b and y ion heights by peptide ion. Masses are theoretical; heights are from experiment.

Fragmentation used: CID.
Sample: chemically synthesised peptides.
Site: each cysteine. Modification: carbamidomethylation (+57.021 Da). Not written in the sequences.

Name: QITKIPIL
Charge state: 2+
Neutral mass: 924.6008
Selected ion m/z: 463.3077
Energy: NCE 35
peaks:
[242.150,0.143] = b2
[342.239,1.000] = y3
[343.198,0.286] = b3
[397.760,0.714] = b7++
[584.377,0.143] = b5
[684.465,0.428] = y6
[794.513,0.286] = b7

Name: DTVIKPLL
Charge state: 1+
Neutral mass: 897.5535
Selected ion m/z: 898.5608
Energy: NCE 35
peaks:
[316.150,0.740] = b3
[342.239,0.140] = y3
[429.234,1.000] = b4
[470.334,0.470] = y4
[557.329,0.070] = b5
[583.418,0.200] = y5
[654.382,0.120] = b6
[682.486,0.050] = y6
[767.466,0.300] = b7
[783.534,0.300] = y7

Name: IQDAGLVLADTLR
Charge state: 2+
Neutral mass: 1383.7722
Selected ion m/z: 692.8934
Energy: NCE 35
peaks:
[242.150,0.180] = b2
[288.203,0.050] = y2
[357.177,0.270] = b3
[389.251,0.350] = y3
[428.214,0.120] = b4
[450.779,0.020] = y8++
[485.235,0.080] = b5
[504.278,0.510] = y4
[514.809,0.010] = y10++
[575.315,0.770] = y5
[598.320,0.350] = b6
[636.351,0.130] = y12++
[688.399,0.360] = y6
[697.388,0.020] = b7
[787.467,1.000] = y7
[810.472,0.310] = b8
[881.509,0.210] = b9
[900.551,0.190] = y8
[957.573,0.540] = y9
[996.536,0.080] = b10
[1028.610,0.230] = y10
[1097.584,0.030] = b11
[1143.637,0.940] = y11
[1210.668,0.030] = b12

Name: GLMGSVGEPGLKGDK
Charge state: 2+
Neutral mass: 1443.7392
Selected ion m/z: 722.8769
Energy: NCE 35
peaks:
[262.140,0.010] = y2
[302.153,0.010] = b3
[319.161,0.100] = y3
[359.175,0.020] = b4
[446.207,0.030] = b5
[447.256,0.060] = y4
[500.277,0.050] = y10++
[543.793,0.070] = y11++
[545.275,0.040] = b6
[560.340,0.020] = y5
[563.800,0.030] = b12++
[572.304,0.230] = y12++
[602.297,0.020] = b7
[617.362,0.030] = y6
[637.824,0.500] = y13++
[694.366,0.030] = y14++
[714.414,1.000] = y7
[731.339,0.030] = b8
[828.392,0.010] = b9
[843.457,0.100] = y8
[885.413,0.010] = b10
[900.479,0.860] = y9
[998.498,0.060] = b11
[999.547,0.250] = y10
[1086.579,0.100] = y11
[1126.593,0.050] = b12
[1143.600,0.190] = y12
[1183.614,0.030] = b13
[1274.641,0.030] = y13
[1298.641,0.080] = b14